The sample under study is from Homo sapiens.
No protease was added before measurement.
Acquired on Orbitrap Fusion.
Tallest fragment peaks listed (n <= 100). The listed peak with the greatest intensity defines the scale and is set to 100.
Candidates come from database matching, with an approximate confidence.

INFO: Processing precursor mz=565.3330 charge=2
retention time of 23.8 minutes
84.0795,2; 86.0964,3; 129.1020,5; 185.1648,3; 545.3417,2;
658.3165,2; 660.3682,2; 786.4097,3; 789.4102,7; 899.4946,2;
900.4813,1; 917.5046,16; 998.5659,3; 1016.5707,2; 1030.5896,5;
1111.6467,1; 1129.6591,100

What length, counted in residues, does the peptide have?
Residues: 9.

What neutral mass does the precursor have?
With 1.00728 as the proton mass, (m/z − 1.00728) × 2 = 1128.651 Da.

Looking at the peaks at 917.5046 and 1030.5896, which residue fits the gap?
Taking the difference yields 113.0850, in agreement with leucine or isoleucine (L/I), residue mass 113.0841.

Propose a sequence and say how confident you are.
VLKEDREKL [high, 99%]

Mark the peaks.
84.08	Imm-K-NH3
86.10	Imm-L/I
185.16	a2
545.34	y4
660.37	y5
789.41	y6
899.49	y7-H2O
900.48	y7-NH3
917.50	y7
998.57	b8
1030.59	y8
1129.66	precursor

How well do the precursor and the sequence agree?
m/z (calc) = 565.3324; error = +1.0 ppm.

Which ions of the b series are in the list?
b8.

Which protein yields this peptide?
Period circadian protein homolog 2 (PER2, O15055), residues 1161 to 1169.

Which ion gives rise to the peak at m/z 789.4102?
You are looking at y6 at m/z 789.4102, which corresponds to the last 6 residues (EDREKL), charge 1+.